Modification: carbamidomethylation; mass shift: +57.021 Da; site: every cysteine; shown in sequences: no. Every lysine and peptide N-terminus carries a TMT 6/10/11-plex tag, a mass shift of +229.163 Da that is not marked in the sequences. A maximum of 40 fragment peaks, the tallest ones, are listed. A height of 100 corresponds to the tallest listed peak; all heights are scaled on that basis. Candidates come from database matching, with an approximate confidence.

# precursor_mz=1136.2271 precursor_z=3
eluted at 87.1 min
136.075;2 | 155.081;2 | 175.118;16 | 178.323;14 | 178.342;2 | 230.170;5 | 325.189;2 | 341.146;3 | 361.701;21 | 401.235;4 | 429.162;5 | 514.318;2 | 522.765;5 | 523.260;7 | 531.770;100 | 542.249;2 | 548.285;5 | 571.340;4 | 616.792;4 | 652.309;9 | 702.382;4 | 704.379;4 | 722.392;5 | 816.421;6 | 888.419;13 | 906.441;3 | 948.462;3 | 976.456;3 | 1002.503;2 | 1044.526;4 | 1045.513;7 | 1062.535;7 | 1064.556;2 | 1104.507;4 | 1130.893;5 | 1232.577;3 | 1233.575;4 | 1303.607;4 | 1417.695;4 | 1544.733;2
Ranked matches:
* GNLGMNCQQALQTLIQETDPGADYRIDR 0.90
Monoisotopic mass: 3405.6608 Da | Share of listed intensity explained: 78% | Bond coverage: 13 of 27 | Observed mass: 3405.659 Da | Stretches of unproven order: G1-N2, L11-Q12, T13-D19, P20-D23, Y24-D27
Fragment assignments:
mz,ion
136.08,Y immonium
155.08,int. PG
175.12,y1
230.17,intact tag
341.15,int. DPGA
361.70,y5^2+
401.24,b2
514.32,b3
522.77,y9-H2O^2+
523.26,y9-NH3^2+
531.77,y9^2+
548.29,int. DYRI
571.34,b4
702.38,b5
704.38,y5-H2O
722.39,y5
816.42,b6
948.46,y8-NH3
976.46,b7
1044.53,y9-H2O
1045.51,y9-NH3
1062.54,y9
1104.51,b8
1232.58,b9
1233.58,b9 M+1
1303.61,b10
1544.73,b12

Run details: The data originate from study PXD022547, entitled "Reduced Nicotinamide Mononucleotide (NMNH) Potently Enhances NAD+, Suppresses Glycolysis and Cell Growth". The sample was taken from Homo sapiens. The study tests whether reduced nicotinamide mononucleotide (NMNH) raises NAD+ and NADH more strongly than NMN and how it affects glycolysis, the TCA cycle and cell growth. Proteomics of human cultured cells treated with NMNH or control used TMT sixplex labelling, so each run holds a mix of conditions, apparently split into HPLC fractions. Sample details: material: cultured cells. Enzyme used for proteolysis: trypsin. The measurements used Orbitrap Fusion Lumos as the mass spectrometer and HCD for fragmentation.